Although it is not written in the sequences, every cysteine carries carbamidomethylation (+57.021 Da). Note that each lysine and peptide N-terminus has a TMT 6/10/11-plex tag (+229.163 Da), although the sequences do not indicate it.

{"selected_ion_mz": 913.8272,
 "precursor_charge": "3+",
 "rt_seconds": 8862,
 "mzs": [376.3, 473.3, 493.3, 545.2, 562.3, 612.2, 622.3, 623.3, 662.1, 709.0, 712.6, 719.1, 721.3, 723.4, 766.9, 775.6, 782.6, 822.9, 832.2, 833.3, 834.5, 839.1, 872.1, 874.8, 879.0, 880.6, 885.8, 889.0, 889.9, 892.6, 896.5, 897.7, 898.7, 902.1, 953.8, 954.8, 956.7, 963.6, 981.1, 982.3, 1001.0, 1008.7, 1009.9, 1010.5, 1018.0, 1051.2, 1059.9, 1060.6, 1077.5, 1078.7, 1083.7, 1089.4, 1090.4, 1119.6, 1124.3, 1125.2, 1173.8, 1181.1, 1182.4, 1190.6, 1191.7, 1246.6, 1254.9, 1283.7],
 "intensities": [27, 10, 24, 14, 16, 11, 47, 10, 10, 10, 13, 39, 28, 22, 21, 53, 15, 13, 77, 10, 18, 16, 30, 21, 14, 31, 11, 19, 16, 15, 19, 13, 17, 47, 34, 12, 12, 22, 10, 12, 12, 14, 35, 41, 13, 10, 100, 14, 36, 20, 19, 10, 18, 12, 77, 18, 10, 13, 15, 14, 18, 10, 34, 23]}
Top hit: LHAATPPTFGVDLINELVENFGR, probability 0.99
Elemental formula: C122[13C]4H196N31[15N]O36 | Theoretical neutral mass: 2738.4595 Da | Mass error: +0.1 ppm | Cleavages seen: 12 of 22 | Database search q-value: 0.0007
Annotated peaks:
493.3	y4
622.3	y5
721.3	y6
834.5	y7
963.6	y8
1077.5	y9
1190.6	y10
723.4	b5
612.2	b10(2+)
719.1	b12(2+)
775.6	b13(2+)
832.2	b14(2+)
889.0	b15(2+)
953.8	b16(2+)
1010.5	b17(2+)
1124.3	b19(2+)
1181.1	b20(2+)
1254.9	b21(2+)
1060.6	y9-17
1059.9	b18(2+) or y19(2+)
623.3	y5 13C
1078.7	y9 13C

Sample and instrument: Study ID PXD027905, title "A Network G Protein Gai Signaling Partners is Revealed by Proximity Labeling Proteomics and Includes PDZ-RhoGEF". The biological material was derived from Homo sapiens. Digestion protease: trypsin. Instrument and fragmentation method: Orbitrap Fusion, CID. Fragment tolerance: 0.5 m/z.